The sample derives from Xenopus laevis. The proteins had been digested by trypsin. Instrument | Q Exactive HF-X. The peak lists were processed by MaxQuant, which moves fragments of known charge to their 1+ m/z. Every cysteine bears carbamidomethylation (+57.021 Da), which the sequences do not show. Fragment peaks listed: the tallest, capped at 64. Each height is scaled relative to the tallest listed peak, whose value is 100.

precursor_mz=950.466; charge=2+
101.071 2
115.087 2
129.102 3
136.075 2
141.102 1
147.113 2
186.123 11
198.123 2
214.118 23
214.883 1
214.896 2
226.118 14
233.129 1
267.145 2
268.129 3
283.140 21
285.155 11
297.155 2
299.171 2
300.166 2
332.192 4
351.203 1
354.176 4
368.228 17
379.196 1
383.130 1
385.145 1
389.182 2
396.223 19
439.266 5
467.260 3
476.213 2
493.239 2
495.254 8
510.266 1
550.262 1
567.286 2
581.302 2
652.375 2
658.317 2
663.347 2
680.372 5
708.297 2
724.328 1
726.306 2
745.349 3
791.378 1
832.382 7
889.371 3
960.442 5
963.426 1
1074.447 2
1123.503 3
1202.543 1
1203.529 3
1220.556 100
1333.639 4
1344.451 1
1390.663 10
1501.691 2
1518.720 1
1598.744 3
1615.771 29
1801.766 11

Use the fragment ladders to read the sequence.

A neutral mass of 1898.917 Da follows from the precursor at m/z 950.466 with charge 2+.

y ladder (C-terminus first), start = water + proton (19.018):
y1 147.113: +128.095 = K
y3 332.192: +185.079 = a mass that would fit A + N, or G + Q
y4 495.254: +163.062 = Y
y5 658.317: +163.063 = Y
y6 745.349: +87.032 = S
y7 832.382: +87.033 = S
y8 960.442: +128.060 = Q
y9 1123.503: +163.061 = Y
y10 1220.556: +97.053 = P
y11 1333.639: +113.083 = L/I
y12 1390.663: +57.024 = G
y13 1518.720: +128.057 = Q
y14 1615.771: +97.051 = P
MH+ - last y ion: 284.15 = a mass that would fit Q + R

The b ions, taken from the N-terminus, build up from a proton (1.007):
b2 214.118: +213.111 = a mass that would fit G + R, or N + V
b3 285.155: +71.037 = A
b5 510.266: +225.111 = a mass that would fit P + Q
b6 567.286: +57.020 = G
b7 680.372: +113.086 = L/I

Result: [213.111 Da]APQGLPYQSSYY[185.079 Da]K, incomplete where a mass is shown. Mass does not tell L from I, so L stands for either.

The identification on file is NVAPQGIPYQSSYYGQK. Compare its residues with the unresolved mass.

The gap of 213.111 is NV, calculated 213.111.
The gap of 185.079 is GQ, calculated 185.080.
The peptide's calculated mass is 1898.916 Da.

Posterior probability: 99%
Ion assignments:
101.07 → Imm-Q
129.10 → y(1)-H2O+
136.08 → Imm-Y
147.11 → y(1)+
186.12 → a(2)+
198.12 → internal-PQ-CO
214.12 → b(2)+
226.12 → internal-PQ
267.15 → b(3)-H2O+
268.13 → b(3)-NH3+
283.14 → internal-PQG
285.16 → b(3)+
297.16 → internal-APQ
299.17 → internal-QGI
332.19 → y(3)+
354.18 → internal-APQG
389.18 → internal-PYQ
396.22 → internal-VAPQ
476.21 → internal-PYQS
493.24 → b(5)-NH3+
495.25 → y(4)+
510.27 → b(5)+
550.26 → b(6)-NH3+
567.29 → b(6)+
652.38 → a(7)+
658.32 → y(5)+
663.35 → b(7)-NH3+
680.37 → b(7)+
726.31 → internal-PYQSSY
745.35 → y(6)+
832.38 → y(7)+
960.44 → y(8)+
1123.50 → y(9)+
1202.54 → y(10)-H2O+
1203.53 → y(10)-NH3+
1220.56 → y(10)+
1333.64 → y(11)+
1390.66 → y(12)+
1501.69 → y(13)-NH3+
1518.72 → y(13)+
1598.74 → y(14)-NH3+
1615.77 → y(14)+